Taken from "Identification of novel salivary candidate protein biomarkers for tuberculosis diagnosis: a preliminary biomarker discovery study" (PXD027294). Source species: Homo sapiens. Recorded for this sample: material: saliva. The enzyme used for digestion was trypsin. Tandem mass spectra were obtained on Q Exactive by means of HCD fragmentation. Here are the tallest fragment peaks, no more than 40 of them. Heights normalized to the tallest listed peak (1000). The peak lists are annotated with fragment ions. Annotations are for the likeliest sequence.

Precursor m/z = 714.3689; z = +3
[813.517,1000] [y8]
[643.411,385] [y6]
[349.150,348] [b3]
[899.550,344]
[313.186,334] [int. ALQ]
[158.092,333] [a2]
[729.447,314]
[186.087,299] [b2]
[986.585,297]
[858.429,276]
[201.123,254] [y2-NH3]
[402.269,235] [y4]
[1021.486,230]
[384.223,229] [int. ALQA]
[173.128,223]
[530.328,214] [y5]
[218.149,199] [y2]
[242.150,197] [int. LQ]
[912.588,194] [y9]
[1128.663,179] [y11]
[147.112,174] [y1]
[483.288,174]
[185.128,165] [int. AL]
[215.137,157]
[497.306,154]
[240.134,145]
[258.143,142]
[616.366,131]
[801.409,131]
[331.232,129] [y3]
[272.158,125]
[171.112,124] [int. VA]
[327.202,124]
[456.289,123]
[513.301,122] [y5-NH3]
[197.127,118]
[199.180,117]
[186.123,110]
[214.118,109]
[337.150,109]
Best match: NAYGGFSSTQDTVVALQALAK (prob. 99%)
Modified residues: none; Molecular formula: C94H149N25O32; Precursor mass error: +2.3 ppm; Explained intensity: 58%; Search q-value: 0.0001; Protein match: Alpha-2-macroglobulin-like protein 1 (A2ML1, A8K2U0); Neutral mass: 2140.085 Da; Order not shown by the fragments: N1-A2, G4-Q10, D11-T12, V14-A15